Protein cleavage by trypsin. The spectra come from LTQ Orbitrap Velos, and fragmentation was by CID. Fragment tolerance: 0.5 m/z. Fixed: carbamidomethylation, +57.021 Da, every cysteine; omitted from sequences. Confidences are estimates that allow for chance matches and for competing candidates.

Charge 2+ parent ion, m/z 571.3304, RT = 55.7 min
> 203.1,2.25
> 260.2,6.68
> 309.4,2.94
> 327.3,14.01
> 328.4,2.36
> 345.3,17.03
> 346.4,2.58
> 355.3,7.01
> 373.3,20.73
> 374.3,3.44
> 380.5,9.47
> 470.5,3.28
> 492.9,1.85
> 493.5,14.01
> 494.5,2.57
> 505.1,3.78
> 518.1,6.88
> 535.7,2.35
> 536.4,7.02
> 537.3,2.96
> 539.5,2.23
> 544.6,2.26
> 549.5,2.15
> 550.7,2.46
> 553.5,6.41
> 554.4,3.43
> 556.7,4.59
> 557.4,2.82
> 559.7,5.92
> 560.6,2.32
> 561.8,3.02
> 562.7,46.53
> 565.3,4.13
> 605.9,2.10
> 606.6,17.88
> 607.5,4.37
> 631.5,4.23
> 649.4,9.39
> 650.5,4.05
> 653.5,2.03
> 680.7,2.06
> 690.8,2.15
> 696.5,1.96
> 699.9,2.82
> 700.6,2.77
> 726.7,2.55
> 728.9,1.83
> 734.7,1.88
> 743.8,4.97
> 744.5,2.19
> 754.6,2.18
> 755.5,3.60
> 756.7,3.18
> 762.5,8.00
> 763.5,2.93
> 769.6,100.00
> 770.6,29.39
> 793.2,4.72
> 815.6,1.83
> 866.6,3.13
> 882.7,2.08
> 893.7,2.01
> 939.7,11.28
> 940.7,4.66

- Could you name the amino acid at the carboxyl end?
  Residue: lysine (K).

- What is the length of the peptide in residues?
  10 residues.

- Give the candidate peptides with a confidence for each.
  SDGIYIINLK(+6.02) (confident, 99%)

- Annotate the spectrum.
  y6+ = 769.6, precursor-H2O++ = 562.7, y6+ isotope = 770.6, b4+ = 373.3, y5+ = 606.6, a4+ = 345.3, y4+ = 493.5, y8+ = 939.7, y3+ = 380.5, b6+ = 649.4, b7+ = 762.5, b5+ = 536.4, b4-H2O+ = 355.3, b3+ = 260.2, y8+ isotope = 940.7, y5+ isotope = 607.5, b6-H2O+ = 631.5, b6+ isotope = 650.5, b4+ isotope = 374.3, b5+ isotope = 537.3, b7+ isotope = 763.5, y4+ isotope = 494.5, b2+ = 203.1, y7+ = 882.7

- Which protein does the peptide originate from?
  Small ribosomal subunit protein uS2B (RPSA2, A0A8I5KQE6), residues 43 to 52 (not unique: other genes encoding it, 1).

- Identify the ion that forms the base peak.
  m/z 769.6 corresponds to y6+, i.e. the last 6 residues (YIINLK), charge 1+.

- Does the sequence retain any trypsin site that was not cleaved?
  No missed sites.

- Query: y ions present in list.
  y3, y4, y5, y6, y7 and y8.